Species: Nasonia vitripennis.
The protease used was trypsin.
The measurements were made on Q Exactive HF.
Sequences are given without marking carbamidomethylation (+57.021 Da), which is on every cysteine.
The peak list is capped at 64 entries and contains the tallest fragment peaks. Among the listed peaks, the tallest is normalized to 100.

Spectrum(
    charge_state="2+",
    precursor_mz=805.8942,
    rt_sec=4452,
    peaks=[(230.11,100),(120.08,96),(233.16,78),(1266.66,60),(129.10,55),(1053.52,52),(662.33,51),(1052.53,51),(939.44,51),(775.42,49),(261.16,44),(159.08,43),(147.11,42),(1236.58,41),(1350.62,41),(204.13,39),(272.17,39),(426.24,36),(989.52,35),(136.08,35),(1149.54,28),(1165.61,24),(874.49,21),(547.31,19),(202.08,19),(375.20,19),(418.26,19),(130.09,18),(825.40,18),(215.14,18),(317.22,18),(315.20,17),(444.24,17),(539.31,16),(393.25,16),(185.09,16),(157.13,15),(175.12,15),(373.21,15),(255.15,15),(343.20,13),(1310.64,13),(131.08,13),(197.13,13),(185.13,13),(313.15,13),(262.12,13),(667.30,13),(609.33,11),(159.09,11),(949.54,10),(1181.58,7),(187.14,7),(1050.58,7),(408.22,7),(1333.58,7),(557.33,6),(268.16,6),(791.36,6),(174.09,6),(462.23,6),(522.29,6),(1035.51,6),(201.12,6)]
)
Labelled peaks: 120.08 is imm(F) | 129.10 is y1-H2O | 130.09 is y1-NH3 | 147.11 is y1 | 174.09 is internal-NS-CO | 187.14 is internal-TI-CO | 197.13 is internal-TI-H2O | 202.08 is internal-NS | 204.13 is y2 | 215.14 is internal-TI | 233.16 is a2 | 261.16 is b2 | 262.12 is internal-FN | 317.22 is y3 | 375.20 is b3 | 418.26 is y4 | 462.23 is b4 | 547.31 is y5 | 662.33 is y6 | 667.30 is y12-NH3++ | 775.42 is y7 | 874.49 is y8 | 989.52 is y9 | 1149.54 is y10 | 1236.58 is y11 | 1333.58 is y12-NH3 | 1350.62 is y12
Proposed peptide: LFNSCDVIDETIGK (prob. 99%)
Precursor error: +5.0 ppm | Bond coverage: 12 of 13